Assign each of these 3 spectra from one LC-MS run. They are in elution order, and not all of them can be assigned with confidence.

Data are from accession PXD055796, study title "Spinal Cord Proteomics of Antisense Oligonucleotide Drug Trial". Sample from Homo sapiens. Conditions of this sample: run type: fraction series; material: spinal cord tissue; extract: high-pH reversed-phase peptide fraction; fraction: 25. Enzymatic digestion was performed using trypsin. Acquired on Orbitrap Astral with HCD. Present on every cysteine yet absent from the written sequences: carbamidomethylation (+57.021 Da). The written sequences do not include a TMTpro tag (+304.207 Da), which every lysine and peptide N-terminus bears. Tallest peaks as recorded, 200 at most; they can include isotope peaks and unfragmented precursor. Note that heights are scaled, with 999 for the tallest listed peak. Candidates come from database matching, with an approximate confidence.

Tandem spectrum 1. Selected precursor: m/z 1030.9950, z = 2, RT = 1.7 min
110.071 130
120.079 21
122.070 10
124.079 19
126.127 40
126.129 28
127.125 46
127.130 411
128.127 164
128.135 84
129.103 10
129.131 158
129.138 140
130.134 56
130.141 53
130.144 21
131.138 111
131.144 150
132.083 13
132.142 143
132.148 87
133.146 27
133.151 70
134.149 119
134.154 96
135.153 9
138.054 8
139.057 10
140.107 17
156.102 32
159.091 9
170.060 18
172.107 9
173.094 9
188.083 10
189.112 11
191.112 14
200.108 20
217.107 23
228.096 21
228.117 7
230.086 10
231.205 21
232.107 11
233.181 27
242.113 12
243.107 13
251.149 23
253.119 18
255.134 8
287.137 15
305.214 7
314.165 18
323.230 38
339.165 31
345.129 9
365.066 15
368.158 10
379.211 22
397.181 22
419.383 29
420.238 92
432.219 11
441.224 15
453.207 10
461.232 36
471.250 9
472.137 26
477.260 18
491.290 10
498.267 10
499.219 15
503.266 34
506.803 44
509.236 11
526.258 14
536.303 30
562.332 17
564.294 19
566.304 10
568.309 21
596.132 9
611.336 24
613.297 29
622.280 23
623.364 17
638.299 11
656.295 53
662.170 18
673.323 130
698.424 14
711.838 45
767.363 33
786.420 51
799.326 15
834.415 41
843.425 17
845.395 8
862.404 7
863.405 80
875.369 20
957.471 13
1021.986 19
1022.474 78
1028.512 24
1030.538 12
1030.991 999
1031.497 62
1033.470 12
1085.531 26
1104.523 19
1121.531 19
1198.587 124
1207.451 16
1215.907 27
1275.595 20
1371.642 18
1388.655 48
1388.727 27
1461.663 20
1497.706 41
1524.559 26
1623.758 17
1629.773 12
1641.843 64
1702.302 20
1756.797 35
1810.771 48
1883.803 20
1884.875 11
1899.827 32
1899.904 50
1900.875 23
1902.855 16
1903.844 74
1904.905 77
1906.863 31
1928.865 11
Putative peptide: DGSP[Oxidation]GEP[Oxidation]GANGLP[Oxidation]GAAGER
P(correct): 0.70
Alternatives: none close
Fragment annotation: 432.219 y4; 503.266 y5; 673.323 y7; 786.420 y8; 843.425 y9; 957.471 y10; 1028.512 y11; 1085.531 y12; 1198.587 y13; 1497.706 y16; 420.238 b1; 477.260 b2; 564.294 b3; 863.405 b6; 1033.470 b8; 1104.523 b9; 1275.595 b11; 1388.655 b12; 1629.773 b15; 287.137 y2-NH3; 656.295 y7-NH3; 1623.758 y18-H2O; 845.395 b6-H2O; 1371.642 b12-NH3; 536.303 a3; 1021.986 prec-H2O++; 1022.474 prec-NH3++; 1030.991 prec++; 242.113 internal-P[Oxidation]GA; 243.107 internal-GAN; 526.258 internal-P[Oxidation]GANGL; 305.214 intact tag; 126.127 reporter; 126.129 reporter; 127.125 reporter; 127.130 reporter; 128.127 reporter; 128.135 reporter; 129.131 reporter; 129.138 reporter; 130.134 reporter; 130.141 reporter; 130.144 reporter; 131.138 reporter; 131.144 reporter; 132.142 reporter; 132.148 reporter; 133.146 reporter; 133.151 reporter; 134.149 reporter; 134.154 reporter; 135.153 reporter; 1031.497 prec++ isotope

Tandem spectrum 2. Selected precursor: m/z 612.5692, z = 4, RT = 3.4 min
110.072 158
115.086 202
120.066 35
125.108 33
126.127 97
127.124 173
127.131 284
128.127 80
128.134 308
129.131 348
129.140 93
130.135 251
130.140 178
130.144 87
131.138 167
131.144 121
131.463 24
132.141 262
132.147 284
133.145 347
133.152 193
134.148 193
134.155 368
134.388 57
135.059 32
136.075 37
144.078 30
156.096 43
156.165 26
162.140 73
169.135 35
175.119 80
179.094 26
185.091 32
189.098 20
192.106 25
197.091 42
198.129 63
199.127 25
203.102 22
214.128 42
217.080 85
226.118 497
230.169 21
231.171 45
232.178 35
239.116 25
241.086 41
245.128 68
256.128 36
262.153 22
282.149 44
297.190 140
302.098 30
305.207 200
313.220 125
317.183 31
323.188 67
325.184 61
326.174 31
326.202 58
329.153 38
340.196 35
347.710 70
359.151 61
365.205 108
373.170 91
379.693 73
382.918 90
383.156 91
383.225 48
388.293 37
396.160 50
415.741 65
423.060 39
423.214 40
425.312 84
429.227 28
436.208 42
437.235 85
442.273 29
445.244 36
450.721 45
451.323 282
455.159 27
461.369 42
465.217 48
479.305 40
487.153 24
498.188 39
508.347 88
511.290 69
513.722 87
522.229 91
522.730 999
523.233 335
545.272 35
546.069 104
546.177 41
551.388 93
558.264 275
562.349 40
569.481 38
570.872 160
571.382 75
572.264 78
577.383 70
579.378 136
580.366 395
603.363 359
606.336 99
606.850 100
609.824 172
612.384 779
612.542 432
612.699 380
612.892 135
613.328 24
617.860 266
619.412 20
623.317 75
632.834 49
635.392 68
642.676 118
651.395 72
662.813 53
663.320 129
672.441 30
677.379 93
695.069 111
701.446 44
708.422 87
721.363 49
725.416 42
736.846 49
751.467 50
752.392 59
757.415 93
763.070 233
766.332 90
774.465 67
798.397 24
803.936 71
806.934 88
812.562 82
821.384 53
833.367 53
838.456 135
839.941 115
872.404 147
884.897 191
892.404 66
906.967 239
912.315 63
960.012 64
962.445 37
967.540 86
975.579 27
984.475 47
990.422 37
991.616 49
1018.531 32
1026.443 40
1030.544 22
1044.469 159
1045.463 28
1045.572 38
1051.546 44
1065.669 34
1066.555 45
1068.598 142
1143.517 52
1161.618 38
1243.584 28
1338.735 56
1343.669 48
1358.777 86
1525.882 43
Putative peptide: GHEEN[Deamidated]GDVVTEPQVAEK
P(correct): 0.90
Alternatives: none close
Modifications: deamidation on N5; Explained intensity: 38%; Backbone bonds with an ion: 8 of 16; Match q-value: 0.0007
Fragment annotation: 451.323 y1; 580.366 y2; 651.395 y3; 326.202 y3++; 975.579 y6; 872.404 b5; 465.217 b6++; 1044.469 b7; 522.730 b7++; 1143.517 b8; 572.264 b8++; 736.846 b11++; 562.349 y2-H2O; 1026.443 b7-H2O; 513.722 b7-H2O++; 663.320 b10-H2O++; 302.098 internal-EN[Deamidated]G; 325.184 internal-PQV; 110.072 imm. H; 126.127 reporter; 127.124 reporter; 127.131 reporter; 128.127 reporter; 128.134 reporter; 129.131 reporter; 129.140 reporter; 130.135 reporter; 130.140 reporter; 130.144 reporter; 131.138 reporter; 131.144 reporter; 132.141 reporter; 132.147 reporter; 133.145 reporter; 133.152 reporter; 134.148 reporter; 134.155 reporter; 523.233 b7++ isotope; 1045.463 b7 isotope

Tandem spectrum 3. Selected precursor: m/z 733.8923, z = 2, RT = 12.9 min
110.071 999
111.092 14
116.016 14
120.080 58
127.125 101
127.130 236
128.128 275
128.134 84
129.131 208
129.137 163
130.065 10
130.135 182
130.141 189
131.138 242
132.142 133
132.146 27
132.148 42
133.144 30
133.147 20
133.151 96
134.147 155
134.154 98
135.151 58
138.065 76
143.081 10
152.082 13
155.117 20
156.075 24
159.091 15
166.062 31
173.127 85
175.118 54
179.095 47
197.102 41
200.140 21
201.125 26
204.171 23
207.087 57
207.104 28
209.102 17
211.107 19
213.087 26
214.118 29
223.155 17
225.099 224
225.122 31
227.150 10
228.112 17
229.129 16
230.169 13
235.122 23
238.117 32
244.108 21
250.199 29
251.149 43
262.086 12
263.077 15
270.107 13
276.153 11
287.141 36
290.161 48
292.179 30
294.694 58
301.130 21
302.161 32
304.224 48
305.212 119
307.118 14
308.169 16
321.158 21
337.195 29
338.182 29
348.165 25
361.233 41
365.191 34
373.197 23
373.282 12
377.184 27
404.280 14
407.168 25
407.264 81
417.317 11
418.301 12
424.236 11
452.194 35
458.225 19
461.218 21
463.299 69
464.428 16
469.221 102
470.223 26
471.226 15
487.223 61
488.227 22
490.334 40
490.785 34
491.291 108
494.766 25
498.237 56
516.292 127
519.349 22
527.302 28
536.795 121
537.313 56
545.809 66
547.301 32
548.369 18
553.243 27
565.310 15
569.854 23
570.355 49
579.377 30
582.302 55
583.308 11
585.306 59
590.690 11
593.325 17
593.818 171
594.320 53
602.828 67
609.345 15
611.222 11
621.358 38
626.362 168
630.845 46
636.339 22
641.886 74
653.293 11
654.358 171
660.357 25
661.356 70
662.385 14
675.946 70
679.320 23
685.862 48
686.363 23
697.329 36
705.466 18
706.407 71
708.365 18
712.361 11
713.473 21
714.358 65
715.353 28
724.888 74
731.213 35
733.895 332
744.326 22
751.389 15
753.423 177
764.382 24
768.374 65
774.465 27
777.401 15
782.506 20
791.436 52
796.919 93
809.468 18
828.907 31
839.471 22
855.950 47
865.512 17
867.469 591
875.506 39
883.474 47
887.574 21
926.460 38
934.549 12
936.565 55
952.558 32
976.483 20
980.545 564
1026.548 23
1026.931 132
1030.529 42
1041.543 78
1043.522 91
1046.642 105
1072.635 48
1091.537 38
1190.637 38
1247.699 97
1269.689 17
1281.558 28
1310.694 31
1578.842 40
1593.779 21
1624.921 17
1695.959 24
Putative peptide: WYVNLHSLM
P(correct): 0.95
Alternatives: none close
Modifications: only the fixed ones; Explained intensity: 61%; Backbone bonds with an ion: 6 of 8; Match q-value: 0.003
Fragment annotation: 487.223 y4; 714.358 y6; 976.483 y8; 491.291 b1; 654.358 b2; 753.423 b3; 867.469 b4; 980.545 b5; 602.828 b7++; 469.221 y4-H2O; 582.302 y5-H2O; 697.329 y6-NH3; 636.339 b2-H2O; 593.818 b7-H2O++; 463.299 a1; 626.362 a2; 839.471 a4; 952.558 a5; 724.888 prec-H2O++; 733.895 prec++; 173.127 internal-SL-CO; 197.102 internal-HS-CO; 201.125 internal-SL; 207.087 internal-HS-H2O; 214.118 internal-VN; 223.155 internal-LH-CO; 225.099 internal-HS; 251.149 internal-LH; 338.182 internal-LHS; 365.191 internal-NLH; 377.184 internal-YVN; 110.071 imm. H; 159.091 imm. W; 305.212 intact tag; 127.125 reporter; 127.130 reporter; 128.128 reporter; 128.134 reporter; 129.131 reporter; 129.137 reporter; 130.135 reporter; 130.141 reporter; 131.138 reporter; 132.142 reporter; 132.146 reporter; 132.148 reporter; 133.144 reporter; 133.147 reporter; 133.151 reporter; 134.147 reporter; 134.154 reporter; 135.151 reporter; 470.223 y4-H2O isotope; 471.226 y4-H2O 2nd isotope; 488.227 y4 isotope; 583.308 y5-H2O isotope; 594.320 b7-H2O++ isotope